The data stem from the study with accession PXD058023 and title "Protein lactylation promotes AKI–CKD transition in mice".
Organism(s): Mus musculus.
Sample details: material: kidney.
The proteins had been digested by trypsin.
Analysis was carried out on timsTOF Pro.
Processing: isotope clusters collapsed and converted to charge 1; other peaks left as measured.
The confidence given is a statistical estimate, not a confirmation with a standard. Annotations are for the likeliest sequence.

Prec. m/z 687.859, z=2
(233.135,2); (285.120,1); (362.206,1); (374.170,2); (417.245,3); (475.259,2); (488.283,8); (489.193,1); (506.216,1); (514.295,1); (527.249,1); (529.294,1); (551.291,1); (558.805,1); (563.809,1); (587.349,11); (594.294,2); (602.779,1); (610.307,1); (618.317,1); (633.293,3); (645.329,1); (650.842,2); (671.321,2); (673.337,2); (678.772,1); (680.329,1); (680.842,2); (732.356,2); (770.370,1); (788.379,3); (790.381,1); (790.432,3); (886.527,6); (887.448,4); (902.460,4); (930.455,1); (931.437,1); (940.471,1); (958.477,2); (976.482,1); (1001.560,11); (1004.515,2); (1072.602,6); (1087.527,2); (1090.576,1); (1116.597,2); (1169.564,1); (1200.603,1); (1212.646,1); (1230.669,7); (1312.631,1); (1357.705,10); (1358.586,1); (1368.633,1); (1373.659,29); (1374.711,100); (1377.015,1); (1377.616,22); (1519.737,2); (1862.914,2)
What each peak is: 587.349 -> y5, 1001.560 -> y8, 488.283 -> y4, 1230.669 -> y11, 886.527 -> y7, 1072.602 -> y9, 887.448 -> b9, 788.379 -> b8, 417.245 -> y3, 650.842 -> y12-NH3++, 374.170 -> b5, 1087.527 -> b11, 958.477 -> b10, 489.193 -> b6, 770.370 -> b8-H2O, 1200.603 -> b12, 285.120 -> b4-H2O, 563.809 -> y10-NH3++, 940.471 -> b10-H2O, 1212.646 -> y11-H2O
Top candidate: GSSAADK[+72.0211]VVAEIR [80%]
Neutral mass: 1373.703 Da